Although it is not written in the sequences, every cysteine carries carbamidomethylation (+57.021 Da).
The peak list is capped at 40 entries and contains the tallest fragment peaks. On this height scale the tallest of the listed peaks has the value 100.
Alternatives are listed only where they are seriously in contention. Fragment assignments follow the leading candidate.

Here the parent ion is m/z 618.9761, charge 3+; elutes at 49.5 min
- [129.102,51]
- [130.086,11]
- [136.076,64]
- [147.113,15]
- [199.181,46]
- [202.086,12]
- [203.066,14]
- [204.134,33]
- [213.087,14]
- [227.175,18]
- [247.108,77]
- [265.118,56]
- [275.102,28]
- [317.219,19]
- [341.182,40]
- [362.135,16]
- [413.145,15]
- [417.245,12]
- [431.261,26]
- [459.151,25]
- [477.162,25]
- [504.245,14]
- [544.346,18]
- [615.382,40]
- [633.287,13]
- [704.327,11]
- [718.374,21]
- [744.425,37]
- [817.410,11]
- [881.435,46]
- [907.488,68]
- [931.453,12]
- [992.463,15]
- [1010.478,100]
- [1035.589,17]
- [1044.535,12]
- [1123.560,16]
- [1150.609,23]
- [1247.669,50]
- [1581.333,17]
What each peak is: y1+ (147.11), y2+ (204.13), y3+ (317.22), y4+ (431.26), y5+ (544.35), y6+ (615.38), y7+ (744.43), y8+ (907.49), y9+ (1035.59), y10+ (1150.61), y11+ (1247.67), y1-H2O+ (129.10), y1-NH3+ (130.09), b2-H2O+ (275.10), b3-H2O+ (362.14), b4-H2O+ (477.16), a2+ (265.12), internal SD (203.07), internal PD (213.09), internal PDK (341.18), internal PDKY (504.25), internal PDKYE (633.29), internal PDKYEA (704.33), imm(Y) (136.08)
Peptide candidates:
1) EYSDLPDKYEALNLGK [99%]
Mods: none; Formula: C83H127N19O29; Theoretical neutral mass: 1853.9047 Da; Mass error: +0.9 ppm; Share of listed intensity explained: 61%; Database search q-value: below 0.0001; Residues whose order the peaks leave open: E1-L5

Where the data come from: organism=Schistosoma mansoni. Experimental condition: material: esophageal fragment; time: adult, 45 days after mouse infection. Cleavage enzyme: trypsin.